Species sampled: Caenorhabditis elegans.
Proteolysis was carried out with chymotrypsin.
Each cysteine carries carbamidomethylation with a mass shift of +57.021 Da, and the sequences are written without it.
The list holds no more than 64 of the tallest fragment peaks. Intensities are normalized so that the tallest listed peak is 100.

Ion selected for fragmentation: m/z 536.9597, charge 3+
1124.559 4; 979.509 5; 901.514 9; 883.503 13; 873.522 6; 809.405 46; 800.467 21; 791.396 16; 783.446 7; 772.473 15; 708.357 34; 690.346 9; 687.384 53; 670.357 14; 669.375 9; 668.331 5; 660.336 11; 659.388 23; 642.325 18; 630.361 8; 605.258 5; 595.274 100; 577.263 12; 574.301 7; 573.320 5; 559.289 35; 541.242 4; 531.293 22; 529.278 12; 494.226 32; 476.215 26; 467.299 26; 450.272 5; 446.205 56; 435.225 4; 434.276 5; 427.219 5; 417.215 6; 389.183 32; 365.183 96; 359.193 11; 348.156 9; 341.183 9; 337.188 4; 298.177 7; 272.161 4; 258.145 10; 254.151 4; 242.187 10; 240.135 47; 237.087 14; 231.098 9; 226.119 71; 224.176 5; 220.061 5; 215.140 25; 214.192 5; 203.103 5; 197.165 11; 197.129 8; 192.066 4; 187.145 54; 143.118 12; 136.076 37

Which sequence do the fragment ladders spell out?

The precursor is at m/z 536.9597, its charge is 3+, and its neutral mass is 1607.857 Da.

The y series is read from the C-terminus and starts from water plus a proton (19.018):
y? 237.087: +218.069 = a gap that fits A + M(+15.99), or M + S (order open)
y? 365.183: +128.096 = K
y? 494.226: +129.043 = E
y? 595.274: +101.048 = T
y? 708.357: +113.083 = L/I
y? 809.405: +101.048 = T
y? 979.509: +170.104 = a gap that fits A + V, or G + L/I (order open)
Delta (MH+ - last y): 629.36 = an unresolved gap

b series (read from the N-terminus; start 1.007, a proton):
b2 242.187: +241.180 = a gap that fits K + L/I (order open)
b4 467.299: +225.112 = a gap that fits P + Q (order open)
b5 630.361: +163.062 = Y
b6 687.384: +57.023 = G
b7 800.467: +113.083 = L/I
b8 901.514: +101.047 = T

That gives <241.180><225.112>YGLTLTEK<218.069>; these steps do not settle the rest. Leu and Ile weigh the same, so both are written L.

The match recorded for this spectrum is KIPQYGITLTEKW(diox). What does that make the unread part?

KI weighs 241.179, for the gap of 241.180.
PQ weighs 225.111, for the gap of 225.112.
W(diox) weighs 218.069, for the gap of 218.069.
The whole peptide comes to 1607.856 Da, against 1607.857 measured.

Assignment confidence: 90%
Peaks accounted for:
136.076	imm(Y)
187.145	IT-CO internal
197.129	IT-H2O internal
203.103	TE-CO internal
214.192	a2
215.140	IT internal
224.176	b2-H2O
226.119	PQ internal
231.098	TE internal
237.087	y1
240.135	EK-H2O internal
242.187	b2
254.151	GIT-H2O internal
258.145	EK internal
272.161	GIT internal
341.183	TEK-H2O internal
348.156	y2-NH3
359.193	TEK internal
365.183	y2
389.183	PQY internal
435.225	YGIT internal
446.205	PQYG internal
450.272	b4-NH3
467.299	b4
476.215	y3-H2O
494.226	y3
559.289	PQYGI internal
577.263	y4-H2O
595.274	y4
630.361	b5
659.388	a6
660.336	PQYGIT internal
669.375	b6-H2O
670.357	b6-NH3
687.384	b6
690.346	y5-H2O
708.357	y5
772.473	a7
783.446	b7-NH3
791.396	y6-H2O
800.467	b7
809.405	y6
873.522	a8
883.503	b8-H2O
901.514	b8
979.509	y8
1124.559	y9-H2O